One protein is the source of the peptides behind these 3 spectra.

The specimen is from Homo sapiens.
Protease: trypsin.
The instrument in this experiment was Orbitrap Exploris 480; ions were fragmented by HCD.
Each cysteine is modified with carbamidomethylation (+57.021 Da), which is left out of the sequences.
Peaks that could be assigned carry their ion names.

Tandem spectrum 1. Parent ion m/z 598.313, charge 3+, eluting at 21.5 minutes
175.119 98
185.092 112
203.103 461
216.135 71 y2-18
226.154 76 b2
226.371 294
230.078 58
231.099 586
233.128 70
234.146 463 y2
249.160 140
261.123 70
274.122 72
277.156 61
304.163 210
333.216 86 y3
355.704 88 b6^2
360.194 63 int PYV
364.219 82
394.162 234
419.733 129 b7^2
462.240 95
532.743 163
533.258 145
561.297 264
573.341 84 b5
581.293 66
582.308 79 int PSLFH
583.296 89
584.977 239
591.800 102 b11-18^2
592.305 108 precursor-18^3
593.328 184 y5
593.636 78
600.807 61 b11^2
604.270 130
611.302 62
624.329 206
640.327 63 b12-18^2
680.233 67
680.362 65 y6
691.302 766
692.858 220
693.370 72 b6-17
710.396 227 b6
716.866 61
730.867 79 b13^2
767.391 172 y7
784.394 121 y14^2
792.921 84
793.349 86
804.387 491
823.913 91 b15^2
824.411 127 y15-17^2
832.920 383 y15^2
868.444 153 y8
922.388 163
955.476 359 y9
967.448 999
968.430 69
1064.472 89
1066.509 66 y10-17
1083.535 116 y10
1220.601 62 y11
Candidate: KPSLFHQSTSSPYVSK
Match probability: 0.99
Likely also present: TEYLSNADER (2+, m/z 599.27): 175.12 y1; 231.10 b2; 304.16 y2; 394.16 b3; 604.27 y5; 691.30 y6; 804.39 y7; 967.45 y8

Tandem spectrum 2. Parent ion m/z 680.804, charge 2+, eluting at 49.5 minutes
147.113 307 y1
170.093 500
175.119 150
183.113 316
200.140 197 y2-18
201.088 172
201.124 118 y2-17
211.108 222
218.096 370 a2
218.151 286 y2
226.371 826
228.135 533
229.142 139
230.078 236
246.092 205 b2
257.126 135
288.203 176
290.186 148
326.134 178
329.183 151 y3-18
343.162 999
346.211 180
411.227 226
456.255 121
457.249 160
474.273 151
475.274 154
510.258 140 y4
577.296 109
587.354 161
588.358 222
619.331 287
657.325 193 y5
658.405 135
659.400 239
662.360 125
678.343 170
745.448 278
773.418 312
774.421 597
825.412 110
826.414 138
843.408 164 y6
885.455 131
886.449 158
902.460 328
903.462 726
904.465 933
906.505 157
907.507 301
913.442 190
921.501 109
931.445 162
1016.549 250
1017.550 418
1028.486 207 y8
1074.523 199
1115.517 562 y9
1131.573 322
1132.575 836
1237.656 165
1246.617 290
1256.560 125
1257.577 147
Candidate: NMSGQWFYEAK
Match probability: 0.99
Likely also present: LNDLEDALQQAK (2+, m/z 679.35): 228.14 b2; 343.16 b3; 346.21 y3; 587.35 y5; 773.42 y7; 902.46 y8

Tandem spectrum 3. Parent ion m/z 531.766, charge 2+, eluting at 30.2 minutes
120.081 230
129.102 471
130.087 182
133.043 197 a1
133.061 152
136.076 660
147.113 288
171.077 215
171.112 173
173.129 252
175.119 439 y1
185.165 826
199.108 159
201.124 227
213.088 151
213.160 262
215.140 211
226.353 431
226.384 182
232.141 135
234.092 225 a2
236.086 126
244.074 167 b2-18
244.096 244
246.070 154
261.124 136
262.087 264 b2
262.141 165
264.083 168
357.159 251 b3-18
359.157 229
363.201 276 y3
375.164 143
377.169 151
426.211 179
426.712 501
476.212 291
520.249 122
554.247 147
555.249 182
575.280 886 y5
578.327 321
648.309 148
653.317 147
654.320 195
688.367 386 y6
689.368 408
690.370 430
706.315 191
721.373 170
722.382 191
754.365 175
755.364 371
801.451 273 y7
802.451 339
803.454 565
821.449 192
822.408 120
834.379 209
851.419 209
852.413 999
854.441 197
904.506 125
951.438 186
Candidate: CTILPDTSR
Match probability: 0.99

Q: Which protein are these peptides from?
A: Synaptotagmin-like protein 2 (SYTL2, Q9HCH5).

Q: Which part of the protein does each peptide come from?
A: NMSGQWFYEAK (48-58), KPSLFHQSTSSPYVSK (388-403), CTILPDTSR (818-826).

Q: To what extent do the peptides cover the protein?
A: A total of 36 of 934 residues (4%).